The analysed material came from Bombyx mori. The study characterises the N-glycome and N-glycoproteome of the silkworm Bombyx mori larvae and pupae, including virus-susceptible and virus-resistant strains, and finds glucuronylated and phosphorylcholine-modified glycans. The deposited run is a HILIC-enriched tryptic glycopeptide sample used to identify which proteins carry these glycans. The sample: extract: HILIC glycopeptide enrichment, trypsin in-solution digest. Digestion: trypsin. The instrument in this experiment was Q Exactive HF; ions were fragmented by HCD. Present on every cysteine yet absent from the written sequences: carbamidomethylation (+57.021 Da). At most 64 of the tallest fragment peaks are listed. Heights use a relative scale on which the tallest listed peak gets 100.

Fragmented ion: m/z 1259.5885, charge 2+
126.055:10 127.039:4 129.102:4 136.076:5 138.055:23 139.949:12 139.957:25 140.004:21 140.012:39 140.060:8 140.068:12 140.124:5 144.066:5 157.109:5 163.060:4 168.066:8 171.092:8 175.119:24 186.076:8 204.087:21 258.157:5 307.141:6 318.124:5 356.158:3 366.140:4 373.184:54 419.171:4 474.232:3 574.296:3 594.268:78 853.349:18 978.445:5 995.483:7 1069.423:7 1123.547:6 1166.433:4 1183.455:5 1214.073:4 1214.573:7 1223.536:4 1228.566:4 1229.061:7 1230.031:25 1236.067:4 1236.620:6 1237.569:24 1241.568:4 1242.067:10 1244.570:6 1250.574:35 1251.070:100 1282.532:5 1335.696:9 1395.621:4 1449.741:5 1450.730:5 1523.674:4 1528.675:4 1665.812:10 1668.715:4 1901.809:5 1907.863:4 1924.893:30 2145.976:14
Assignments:
136.076 → Y immonium
157.109 → y1-H2O
175.119 → y1
258.157 → b2
318.124 → y2-NH3
356.158 → b3-NH3
373.184 → b3
419.171 → y3-NH3
474.232 → b4
594.268 → y5
853.349 → y8
995.483 → b9
1069.423 → y10
1123.547 → b10
1166.433 → y11-NH3
1236.620 → b11
1250.574 → p-H2O^2
1251.070 → p-NH3^2
1282.532 → y12
1335.696 → b12
1395.621 → y13
1449.741 → b13
1523.674 → y14
1665.812 → b15
1907.863 → b18-NH3
1924.893 → b18
2145.976 → y20
Peptide call: RTDTGSYTIQLVNSEGSDSATCR
ID confidence: confident
Mods: only the fixed ones
Molecular formula: C100H164N32O42S
Calculated mass: 2517.1402 Da
Mass error: +8.8 ppm
Share of listed intensity explained: 56%
Bonds covered: 11 of 22
Precursor neutral mass: 2517.162 Da
Order taken from the database: R1-T2, G5-I9, S14-E15, G16-D18, S19-C22